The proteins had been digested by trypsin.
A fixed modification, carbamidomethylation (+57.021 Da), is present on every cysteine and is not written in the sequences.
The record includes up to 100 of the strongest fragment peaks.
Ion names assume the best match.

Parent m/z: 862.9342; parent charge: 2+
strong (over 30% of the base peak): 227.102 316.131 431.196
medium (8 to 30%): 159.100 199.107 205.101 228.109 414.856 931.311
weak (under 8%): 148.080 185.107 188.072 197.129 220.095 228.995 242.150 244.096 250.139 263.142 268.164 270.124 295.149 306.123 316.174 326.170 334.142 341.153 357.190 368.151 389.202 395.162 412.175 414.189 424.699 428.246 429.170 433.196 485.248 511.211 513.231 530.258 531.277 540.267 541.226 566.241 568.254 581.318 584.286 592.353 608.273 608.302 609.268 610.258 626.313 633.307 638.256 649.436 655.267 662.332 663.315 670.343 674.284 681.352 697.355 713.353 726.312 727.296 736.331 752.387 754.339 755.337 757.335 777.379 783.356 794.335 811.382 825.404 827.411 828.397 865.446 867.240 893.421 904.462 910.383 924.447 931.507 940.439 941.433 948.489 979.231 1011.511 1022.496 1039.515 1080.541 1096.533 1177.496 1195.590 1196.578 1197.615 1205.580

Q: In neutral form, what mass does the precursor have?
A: That works out to 1723.854 Da: (m/z − 1.00728) × 2.

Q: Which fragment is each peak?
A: 205.101 = y1 +W; 334.142 = y2 +E; 431.196 = y3 +P; 530.258 = y4 +V; 626.313 = b6; 697.355 = b7 +A; 940.439 = b9 +EN; 1039.515 = b10 +V; 1096.533 = b11 +G; 1195.590 = b12 +V; 316.131 = y2-H2O; 1196.578 = y11-NH3; 197.129 = b2-H2O; 268.164 = b3-H2O; 608.302 = b6-H2O; 1022.496 = b10-NH3; 1011.511 = a10; 326.170 = int. VPE; 541.226 = int. PENAE; 655.267 = int. PENAEN

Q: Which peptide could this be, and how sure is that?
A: LTAPENAENVGVVPEW
Reliability: 99%